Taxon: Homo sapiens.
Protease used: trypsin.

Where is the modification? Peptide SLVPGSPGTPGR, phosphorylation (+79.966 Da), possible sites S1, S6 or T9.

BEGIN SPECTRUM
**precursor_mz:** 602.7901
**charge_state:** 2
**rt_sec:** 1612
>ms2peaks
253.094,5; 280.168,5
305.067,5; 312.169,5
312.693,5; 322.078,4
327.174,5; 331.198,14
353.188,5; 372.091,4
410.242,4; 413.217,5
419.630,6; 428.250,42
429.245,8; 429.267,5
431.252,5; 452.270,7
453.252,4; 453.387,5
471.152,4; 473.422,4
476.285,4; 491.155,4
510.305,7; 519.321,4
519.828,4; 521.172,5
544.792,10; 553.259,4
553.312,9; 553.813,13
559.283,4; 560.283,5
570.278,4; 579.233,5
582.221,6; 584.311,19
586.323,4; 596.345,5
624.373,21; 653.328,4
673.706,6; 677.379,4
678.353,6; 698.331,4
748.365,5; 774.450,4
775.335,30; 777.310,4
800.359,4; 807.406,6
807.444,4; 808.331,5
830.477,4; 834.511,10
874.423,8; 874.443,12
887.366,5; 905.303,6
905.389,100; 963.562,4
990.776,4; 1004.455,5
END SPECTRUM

The modification is on S6: SLVPGS(ph)PGTPGR. Putting the modification on S6 matches y6 at 584.311 and b8 at 775.335; putting it on T9 does not. A fit to y8 at 808.331, y9 at 905.389 and y10 at 1004.455 is obtained with S6 and not with S1.

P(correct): 0.99
Peaks accounted for: y3-NH3 312.169 | internal PGS(ph) 322.078 | y7-H3PO4++ 327.174 | y4-NH3 413.217 | y11++ 559.283 | y6 584.311 | y7-H3PO4 653.328 | b8 775.335 | y9-H3PO4 807.406 | y8 808.331 | y9-H2O 887.366 | y9 905.389 | y10 1004.455